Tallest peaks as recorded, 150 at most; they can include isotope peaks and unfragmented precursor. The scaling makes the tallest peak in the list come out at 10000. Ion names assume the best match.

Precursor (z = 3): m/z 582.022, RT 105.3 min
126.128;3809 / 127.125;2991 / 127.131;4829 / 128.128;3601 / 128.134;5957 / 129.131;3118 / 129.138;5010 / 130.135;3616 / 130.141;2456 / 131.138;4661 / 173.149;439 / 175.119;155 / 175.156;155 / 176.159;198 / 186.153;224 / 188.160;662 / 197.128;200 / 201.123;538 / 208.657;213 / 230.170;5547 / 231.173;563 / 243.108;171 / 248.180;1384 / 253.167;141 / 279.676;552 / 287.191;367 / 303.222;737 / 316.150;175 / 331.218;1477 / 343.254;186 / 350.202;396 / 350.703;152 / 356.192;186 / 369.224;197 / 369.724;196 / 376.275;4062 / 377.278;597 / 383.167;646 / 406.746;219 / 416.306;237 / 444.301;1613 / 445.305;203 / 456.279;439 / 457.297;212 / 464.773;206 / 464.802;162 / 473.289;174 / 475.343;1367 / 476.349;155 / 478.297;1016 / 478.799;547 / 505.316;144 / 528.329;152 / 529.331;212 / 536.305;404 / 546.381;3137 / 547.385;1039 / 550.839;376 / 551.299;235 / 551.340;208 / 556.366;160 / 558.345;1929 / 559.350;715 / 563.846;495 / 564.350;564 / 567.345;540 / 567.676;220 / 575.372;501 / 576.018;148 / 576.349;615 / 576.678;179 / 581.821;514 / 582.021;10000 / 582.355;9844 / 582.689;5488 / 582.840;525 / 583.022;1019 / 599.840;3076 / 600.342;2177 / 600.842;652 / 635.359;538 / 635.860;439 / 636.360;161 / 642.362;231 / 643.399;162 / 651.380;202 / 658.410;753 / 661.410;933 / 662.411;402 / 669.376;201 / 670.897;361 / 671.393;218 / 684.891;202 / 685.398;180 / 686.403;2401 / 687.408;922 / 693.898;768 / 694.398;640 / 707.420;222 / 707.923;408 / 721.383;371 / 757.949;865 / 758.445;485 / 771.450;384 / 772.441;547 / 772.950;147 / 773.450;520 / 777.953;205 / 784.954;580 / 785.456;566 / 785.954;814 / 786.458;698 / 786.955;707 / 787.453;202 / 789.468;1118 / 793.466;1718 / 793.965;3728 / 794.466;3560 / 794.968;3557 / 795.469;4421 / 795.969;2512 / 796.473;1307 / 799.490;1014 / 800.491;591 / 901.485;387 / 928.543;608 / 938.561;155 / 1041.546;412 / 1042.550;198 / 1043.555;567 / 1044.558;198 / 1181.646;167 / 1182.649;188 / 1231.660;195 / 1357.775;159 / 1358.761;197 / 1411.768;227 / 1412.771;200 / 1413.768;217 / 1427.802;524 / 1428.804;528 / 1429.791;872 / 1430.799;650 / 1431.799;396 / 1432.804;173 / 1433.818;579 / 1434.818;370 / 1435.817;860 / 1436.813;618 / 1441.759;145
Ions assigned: 376.275 [y1], 475.343 [y2], 546.381 [y3], 661.410 [y4], 789.468 [y5], 473.289 [y6(2+)], 707.420 [y10(2+)], 331.218 [b1], 444.301 [b2], 558.345 [b3], 686.403 [b4], 799.490 [b5], 478.297 [b6(2+)], 599.840 [b8(2+)], 635.359 [b9(2+)], 684.891 [b10(2+)], 643.399 [y4-H2O], 771.450 [y5-H2O], 772.441 [y5-NH3], 928.543 [y6-NH3], 464.773 [y6-NH3(2+)], 642.362 [y9-NH3(2+)], 669.376 [b4-NH3], 938.561 [b6-NH3], 1181.646 [b8-NH3], 303.222 [a1], 416.306 [a2], 658.410 [a4], 576.018 [parent-H2O(3+)], 576.349 [parent-NH3(3+)], 582.021 [parent(3+)], 243.108 [internal NQ], 356.192 [internal INQ], 230.170 [tag ion], 126.128 [reporter], 127.125 [reporter], 127.131 [reporter], 128.128 [reporter], 128.134 [reporter], 129.131 [reporter], 129.138 [reporter], 130.135 [reporter], 130.141 [reporter], 131.138 [reporter], 231.173 [tag ion iso1], 377.278 [y1 iso1], 445.305 [b2 iso1], 476.349 [y2 iso1], 478.799 [b6(2+) iso1], 547.385 [y3 iso1], 559.350 [b3 iso1], 576.678 [parent-NH3(3+) iso1], 582.355 [parent(3+) iso1], 582.689 [parent(3+) iso2], 583.022 [parent(3+) iso3], 600.342 [b8(2+) iso1], 600.842 [b8(2+) iso2], 635.860 [b9(2+) iso1], 636.360 [b9(2+) iso2], 662.411 [y4 iso1], 685.398 [b10(2+) iso1], 687.408 [b4 iso1], 773.450 [y5-NH3 iso1], 800.491 [b5 iso1], 1182.649 [b8-NH3 iso1]
Plausible peptides:
1. [+229.1629]-TINQIRQDAVK[+229.1629] (confidence 99%)
Calculated mass: 1743.0409 Da; Cleavages seen: 10 of 10; Protein match: Eukaryotic translation initiation factor 4 gamma 2 (EIF4G2, P78344); Taxon: Homo sapiens; Residues whose order the peaks leave open: none

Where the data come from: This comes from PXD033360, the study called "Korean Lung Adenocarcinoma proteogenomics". The sample was obtained from Homo sapiens. Experimental condition: material: lung tissue; clinical group: never-smoker lung adenocarcinoma without EGFR or ALK alteration; extract: tryptic peptides, high-pH reversed-phase fraction, global proteome; fraction: 4. Digestion: trypsin. MS2 spectra: HCD, acquired on Q Exactive.